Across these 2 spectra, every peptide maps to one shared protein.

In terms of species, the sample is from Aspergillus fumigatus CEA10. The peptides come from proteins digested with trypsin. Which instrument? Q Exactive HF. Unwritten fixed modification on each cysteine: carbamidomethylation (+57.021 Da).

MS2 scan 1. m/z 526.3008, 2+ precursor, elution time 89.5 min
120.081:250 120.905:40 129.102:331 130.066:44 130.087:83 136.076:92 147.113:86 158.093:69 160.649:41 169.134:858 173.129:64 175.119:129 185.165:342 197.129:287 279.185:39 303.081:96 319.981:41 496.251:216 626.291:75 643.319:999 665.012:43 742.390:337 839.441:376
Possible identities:
  LVPVFSSFR (99%)
Peak annotations:
120.081 250 imm. F
120.905 40 n/a
129.102 331 n/a
130.066 44 n/a
130.087 83 n/a
136.076 92 n/a
147.113 86 n/a
158.093 69 y1-NH3
160.649 41 n/a
169.134 858 int VP-CO
173.129 64 n/a
175.119 129 y1
185.165 342 a2
197.129 287 int VP
279.185 39 n/a
303.081 96 n/a
319.981 41 n/a
496.251 216 y4
626.291 75 y5-NH3
643.319 999 y5
665.012 43 n/a
742.390 337 y6
839.441 376 y7

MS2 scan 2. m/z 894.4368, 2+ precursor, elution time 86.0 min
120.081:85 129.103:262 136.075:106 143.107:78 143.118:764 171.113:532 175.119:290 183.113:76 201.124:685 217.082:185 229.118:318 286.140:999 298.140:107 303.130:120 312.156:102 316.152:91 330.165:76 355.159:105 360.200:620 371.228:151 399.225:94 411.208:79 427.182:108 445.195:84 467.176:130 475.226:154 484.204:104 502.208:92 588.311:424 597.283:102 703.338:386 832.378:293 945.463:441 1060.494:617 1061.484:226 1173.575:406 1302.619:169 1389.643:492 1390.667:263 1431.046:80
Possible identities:
  GIDISEIDLEDLDANR (99%)
Peak annotations:
120.081 85 n/a
129.103 262 n/a
136.075 106 n/a
143.107 78 n/a
143.118 764 a2
171.113 532 b2
175.119 290 y1
183.113 76 int IS-H2O
201.124 685 int IS
217.082 185 int SE
229.118 318 int ID
286.140 999 b3
298.140 107 int DIS-H2O
303.130 120 n/a
312.156 102 int ISE-H2O
316.152 91 int DIS
330.165 76 int ISE
355.159 105 n/a
360.200 620 y3
371.228 151 a4
399.225 94 b4
411.208 79 n/a
427.182 108 n/a
445.195 84 int DISE
467.176 130 n/a
475.226 154 y4
484.204 104 n/a
502.208 92 n/a
588.311 424 y5
597.283 102 b6-H2O
703.338 386 y6
832.378 293 y7
945.463 441 y8
1060.494 617 y9
1061.484 226 n/a
1173.575 406 y10
1302.619 169 y11
1389.643 492 y12
1390.667 263 n/a
1431.046 80 n/a

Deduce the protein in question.
Eukaryotic translation initiation factor 3 subunit A (tif32, Q4WJQ1).

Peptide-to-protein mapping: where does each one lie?
GIDISEIDLEDLDANR (685-700), LVPVFSSFR (785-793).

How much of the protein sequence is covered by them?
Sequence coverage is 2% (25 of 1051 residues).